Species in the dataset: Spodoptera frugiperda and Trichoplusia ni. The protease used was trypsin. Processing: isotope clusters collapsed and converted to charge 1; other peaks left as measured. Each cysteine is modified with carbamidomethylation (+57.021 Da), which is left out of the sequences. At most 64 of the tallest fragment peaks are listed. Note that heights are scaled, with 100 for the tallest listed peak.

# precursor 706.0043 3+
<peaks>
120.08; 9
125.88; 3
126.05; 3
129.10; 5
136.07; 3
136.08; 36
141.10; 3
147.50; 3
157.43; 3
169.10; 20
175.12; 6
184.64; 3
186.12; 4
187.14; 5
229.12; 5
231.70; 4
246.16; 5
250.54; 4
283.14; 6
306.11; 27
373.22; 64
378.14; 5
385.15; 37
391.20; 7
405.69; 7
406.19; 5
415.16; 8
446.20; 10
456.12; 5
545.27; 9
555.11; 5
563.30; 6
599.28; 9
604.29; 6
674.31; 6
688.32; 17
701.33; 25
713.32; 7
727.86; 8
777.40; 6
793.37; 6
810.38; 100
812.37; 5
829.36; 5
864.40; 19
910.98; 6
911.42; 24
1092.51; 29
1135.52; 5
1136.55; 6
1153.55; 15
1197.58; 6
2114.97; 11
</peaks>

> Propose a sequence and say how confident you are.
TGM[Oxidation]LPANYVELTPNTLHDN
Match probability: 0.99
Could also be: none in contention

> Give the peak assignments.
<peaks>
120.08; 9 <none>
125.88; 3 <none>
126.05; 3 <none>
129.10; 5 <none>
136.07; 3 <none>
136.08; 36 <imm Y>
141.10; 3 <internal PA-CO>
147.50; 3 <none>
157.43; 3 <none>
169.10; 20 <internal PA>
175.12; 6 <none>
184.64; 3 <none>
186.12; 4 <none>
187.14; 5 <none>
229.12; 5 <internal VE>
231.70; 4 <none>
246.16; 5 <none>
250.54; 4 <none>
283.14; 6 <internal PAN>
306.11; 27 <b3>
373.22; 64 <none>
378.14; 5 <none>
385.15; 37 <y3>
391.20; 7 <none>
405.69; 7 <y7^2>
406.19; 5 <none>
415.16; 8 <none>
446.20; 10 <internal PANY>
456.12; 5 <none>
545.27; 9 <internal PANYV>
555.11; 5 <none>
563.30; 6 <internal PNTLH>
599.28; 9 <y5>
604.29; 6 <none>
674.31; 6 <none>
688.32; 17 <none>
701.33; 25 <b7>
713.32; 7 <y6>
727.86; 8 <none>
777.40; 6 <none>
793.37; 6 <none>
810.38; 100 <y7>
812.37; 5 <none>
829.36; 5 <none>
864.40; 19 <b8>
910.98; 6 <none>
911.42; 24 <y8>
1092.51; 29 <b10>
1135.52; 5 <none>
1136.55; 6 <none>
1153.55; 15 <y10>
1197.58; 6 <none>
2114.97; 11 <none>
</peaks>

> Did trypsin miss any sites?
No missed sites.